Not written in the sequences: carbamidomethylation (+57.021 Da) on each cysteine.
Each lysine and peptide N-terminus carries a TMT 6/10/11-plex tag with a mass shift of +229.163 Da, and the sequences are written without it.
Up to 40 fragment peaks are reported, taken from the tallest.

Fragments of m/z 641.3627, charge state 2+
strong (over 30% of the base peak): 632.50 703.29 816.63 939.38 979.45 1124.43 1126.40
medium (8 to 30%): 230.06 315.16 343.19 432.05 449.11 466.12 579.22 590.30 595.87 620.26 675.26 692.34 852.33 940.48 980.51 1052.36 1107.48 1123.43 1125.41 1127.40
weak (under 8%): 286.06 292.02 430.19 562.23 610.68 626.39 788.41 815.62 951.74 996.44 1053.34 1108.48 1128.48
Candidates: {"LSCLLYQR": 0.99}
Mods: only the fixed ones; Elemental formula: C54[13C]4H97N14[15N]O15S; Calculated mass: 1280.7114 Da; Precursor mass error: -0.4 ppm; Cleavages seen: 7 of 7; Protein: Thymidylate synthase (CDC21, P06785); Location: 199-206; Neutral mass: 1280.711 Da; Order not shown by the fragments: none
Peaks accounted for: 939.38 -> y7 | 703.29 -> b4 | 632.50 -> precursor-H2O²⁺ | 979.45 -> b6 | 1107.48 -> b7 | 343.19 -> b1 | 852.33 -> y6 | 590.30 -> b3 | 940.48 -> y7 M+1 | 449.11 -> y3-NH3 | 315.16 -> a1 | 579.22 -> y4 | 692.34 -> y5 | 980.51 -> b6 M+1 | 466.12 -> y3 | 675.26 -> y5-NH3 | 430.19 -> b2 | 286.06 -> y2-NH3 | 1108.48 -> b7 M+1 | 788.41 -> a5

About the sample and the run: Origin (species): Saccharomyces cerevisiae. Recorded for this sample: run type: fraction series; method: TMT 2-plex, multinotch SPS-MS3, Orbitrap Fusion; fraction: fraction 6. MS2 resolution: low (0.5 m/z tolerance).